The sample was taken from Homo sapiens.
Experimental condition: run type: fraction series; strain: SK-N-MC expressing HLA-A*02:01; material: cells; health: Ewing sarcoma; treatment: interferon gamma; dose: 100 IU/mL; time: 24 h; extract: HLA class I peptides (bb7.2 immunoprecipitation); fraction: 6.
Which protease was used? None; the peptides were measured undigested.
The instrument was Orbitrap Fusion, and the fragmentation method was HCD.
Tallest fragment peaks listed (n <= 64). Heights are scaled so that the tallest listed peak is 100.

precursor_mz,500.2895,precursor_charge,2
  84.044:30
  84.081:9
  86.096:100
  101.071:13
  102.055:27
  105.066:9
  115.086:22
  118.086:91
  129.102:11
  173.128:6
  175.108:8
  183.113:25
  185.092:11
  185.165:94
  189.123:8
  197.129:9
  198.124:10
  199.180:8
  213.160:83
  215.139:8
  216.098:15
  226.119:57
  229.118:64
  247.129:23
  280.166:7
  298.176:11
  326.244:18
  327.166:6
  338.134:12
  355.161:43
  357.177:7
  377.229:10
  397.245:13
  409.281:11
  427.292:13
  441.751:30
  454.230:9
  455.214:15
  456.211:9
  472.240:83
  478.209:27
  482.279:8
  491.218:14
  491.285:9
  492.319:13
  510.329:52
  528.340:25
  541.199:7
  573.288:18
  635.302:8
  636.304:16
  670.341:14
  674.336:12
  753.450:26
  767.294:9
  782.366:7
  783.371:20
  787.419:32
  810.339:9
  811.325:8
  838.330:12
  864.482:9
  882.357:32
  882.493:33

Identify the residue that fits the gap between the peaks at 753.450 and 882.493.
The gap equals 129.043 and corresponds to glutamate (E), which has a residue mass of 129.043.

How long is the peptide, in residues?
Residue count: 9.

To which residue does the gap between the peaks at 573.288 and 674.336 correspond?
A residue mass of 101.048, that of threonine (T), matches the observed gap of 101.048.

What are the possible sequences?
VIITTPQEV
Conf.: 99%
Alternatives: none

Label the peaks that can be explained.
y1	118.086
y2	247.129
y4	472.240
y5	573.288
y6	674.336
y7	787.419
b2	213.160
b3	326.244
b4	427.292
b5	528.340
b7	753.450
b8	882.493
y2-H2O	229.118
y3-H2O	357.177
y4-H2O	454.230
y4-NH3	455.214
b4-H2O	409.281
b5-H2O	510.329
b8-H2O	864.482
a2	185.165
prec-H2O 2+	491.285
internal IT-H2O	197.129
internal PQ-CO	198.124
internal IT	215.139
internal PQ	226.119
internal TPQ	327.166
internal PQE	355.161
internal TPQE	456.211
E-H2O immonium	84.044
L/I immonium	86.096
Q immonium	101.071
E immonium	102.055